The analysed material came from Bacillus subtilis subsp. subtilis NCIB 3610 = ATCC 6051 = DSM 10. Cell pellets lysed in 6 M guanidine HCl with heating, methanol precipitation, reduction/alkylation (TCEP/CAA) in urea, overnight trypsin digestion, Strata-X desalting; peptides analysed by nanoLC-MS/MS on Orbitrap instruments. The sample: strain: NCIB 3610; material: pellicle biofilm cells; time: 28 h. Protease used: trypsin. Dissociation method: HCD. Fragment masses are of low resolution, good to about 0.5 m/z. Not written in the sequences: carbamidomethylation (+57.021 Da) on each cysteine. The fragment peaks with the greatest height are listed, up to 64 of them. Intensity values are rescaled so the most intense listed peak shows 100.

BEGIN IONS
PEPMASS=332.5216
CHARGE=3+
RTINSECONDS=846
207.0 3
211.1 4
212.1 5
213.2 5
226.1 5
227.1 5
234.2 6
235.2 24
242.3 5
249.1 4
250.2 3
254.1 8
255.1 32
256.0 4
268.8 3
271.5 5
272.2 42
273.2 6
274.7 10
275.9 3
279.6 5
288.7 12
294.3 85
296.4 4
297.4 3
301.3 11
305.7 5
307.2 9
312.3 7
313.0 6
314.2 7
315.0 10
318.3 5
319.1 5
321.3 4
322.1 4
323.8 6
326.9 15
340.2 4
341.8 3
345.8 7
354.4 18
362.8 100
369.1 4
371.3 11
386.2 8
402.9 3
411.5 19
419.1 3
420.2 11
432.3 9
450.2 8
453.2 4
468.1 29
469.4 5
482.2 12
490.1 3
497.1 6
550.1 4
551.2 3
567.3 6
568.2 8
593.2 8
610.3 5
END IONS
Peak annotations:
294.3	y7^3
369.1	b3
568.2	b5
411.5	b7^2
274.7	b7^3
254.1	b2-18 or y2-18
255.1	b2-17 or y2-17
272.2	y2 or b2
362.8	y6^2 or b6^2
Proposed peptide: DRPQARPR
Assignment confidence: 0.98
Other contenders: none in contention
Chemical formula: C40H70N18O12
Share of listed intensity explained: 45%
Bonds covered: 4 of 7
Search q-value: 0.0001
Protein: Uncharacterized protein YabR (yabR, P37560)
Protein positions: 78-85
Organism: Bacillus subtilis
Observed mass: 994.543 Da
Order taken from the database: R2-P3, Q4-A5, R6-P7